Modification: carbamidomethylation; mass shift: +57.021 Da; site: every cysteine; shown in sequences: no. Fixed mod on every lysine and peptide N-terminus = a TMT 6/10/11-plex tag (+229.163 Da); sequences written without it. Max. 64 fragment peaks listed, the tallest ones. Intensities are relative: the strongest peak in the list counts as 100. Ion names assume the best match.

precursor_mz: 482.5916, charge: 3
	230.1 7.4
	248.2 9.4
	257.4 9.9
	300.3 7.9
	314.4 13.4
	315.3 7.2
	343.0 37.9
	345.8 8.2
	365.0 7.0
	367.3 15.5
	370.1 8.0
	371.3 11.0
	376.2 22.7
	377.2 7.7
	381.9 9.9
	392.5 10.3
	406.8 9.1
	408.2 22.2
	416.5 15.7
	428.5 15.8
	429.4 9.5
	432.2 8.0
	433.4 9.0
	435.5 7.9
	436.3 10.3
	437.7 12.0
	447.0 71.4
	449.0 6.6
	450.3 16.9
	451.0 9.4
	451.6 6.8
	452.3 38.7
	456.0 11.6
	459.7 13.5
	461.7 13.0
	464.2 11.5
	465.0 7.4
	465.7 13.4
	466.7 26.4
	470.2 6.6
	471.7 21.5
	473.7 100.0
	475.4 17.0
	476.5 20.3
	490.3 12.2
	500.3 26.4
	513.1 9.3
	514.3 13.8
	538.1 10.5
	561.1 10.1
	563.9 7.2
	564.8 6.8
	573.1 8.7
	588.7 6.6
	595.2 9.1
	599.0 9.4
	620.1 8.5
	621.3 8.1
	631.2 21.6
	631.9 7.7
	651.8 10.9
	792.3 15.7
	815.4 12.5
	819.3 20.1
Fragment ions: 314.4 (b3²⁺) | 343.0 (b4²⁺) | 367.3 (b1) | 371.3 (y3) | 381.9 (y6²⁺) | 408.2 (b5²⁺) | 466.7 (y8²⁺) | 473.7 (b6²⁺) | 500.3 (y4) | 514.3 (b2) | 631.2 (y5) | 815.4 (b5) | 819.3 (y7)
Top hit: HFLGMMQ(deam)VPR
Match confidence: 0.98
PTMs: deamidation on Q7
Precursor mass error: +0.5 ppm
Matched intensity: 34%
Backbone bonds with an ion: 7 of 9
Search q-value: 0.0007
Species: Paratrimastix pyriformis
Order not fixed by the main ion series: V8-R10

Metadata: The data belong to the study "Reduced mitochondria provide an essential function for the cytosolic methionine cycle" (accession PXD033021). The sample was taken from Paratrimastix pyriformis. Experimental condition: material: cells; tmt channels: differential centrifugation subcellular fractions (LOPIT). The proteins had been digested by trypsin. The fragmentation method was CID, and the measurements were made on Orbitrap Fusion. Fragments were measured at unit resolution, so match them within 0.5 m/z.